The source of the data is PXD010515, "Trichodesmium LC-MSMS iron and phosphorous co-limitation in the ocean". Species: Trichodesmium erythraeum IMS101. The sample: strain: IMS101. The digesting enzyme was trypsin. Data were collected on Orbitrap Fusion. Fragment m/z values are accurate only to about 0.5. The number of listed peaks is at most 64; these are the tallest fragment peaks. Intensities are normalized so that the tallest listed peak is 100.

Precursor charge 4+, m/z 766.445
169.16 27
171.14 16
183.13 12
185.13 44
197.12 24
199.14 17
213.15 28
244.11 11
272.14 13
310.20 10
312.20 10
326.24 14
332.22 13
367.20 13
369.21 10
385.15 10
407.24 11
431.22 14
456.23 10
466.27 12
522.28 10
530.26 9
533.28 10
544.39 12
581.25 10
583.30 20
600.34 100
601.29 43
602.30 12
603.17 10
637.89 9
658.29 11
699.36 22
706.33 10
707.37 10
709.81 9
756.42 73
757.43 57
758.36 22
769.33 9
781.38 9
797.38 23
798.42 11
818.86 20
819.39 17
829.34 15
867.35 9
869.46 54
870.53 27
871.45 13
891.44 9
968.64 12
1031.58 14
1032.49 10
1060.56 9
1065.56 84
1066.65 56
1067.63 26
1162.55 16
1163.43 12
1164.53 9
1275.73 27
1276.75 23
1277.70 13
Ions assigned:
  600.34 y5
  699.36 y6
  756.42 y7
  869.46 y8
  968.64 y9
  1065.56 y10
  533.28 y10++
  1275.73 y12
  213.15 b2
  326.24 b3
  781.38 b10
  1031.58 b12
  583.30 y5-NH3
  185.13 a2
  369.21 a4
  601.29 y5 isotope
  870.53 y8 isotope
  1032.49 b12 isotope
  1066.65 y10 isotope
  1276.75 y12 isotope
Candidate sequences:
#1 VIIAGAGGAAHLPGMVASLTPLPVIGVPVQTR (0.90)
Modified residues: none | Monoisotopic mass: 3061.7474 Da | Matched intensity: 52% | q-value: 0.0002 | From protein: N5-carboxyaminoimidazole ribonucleotide mutase (purE, Q10WB1) | Protein positions: 60-91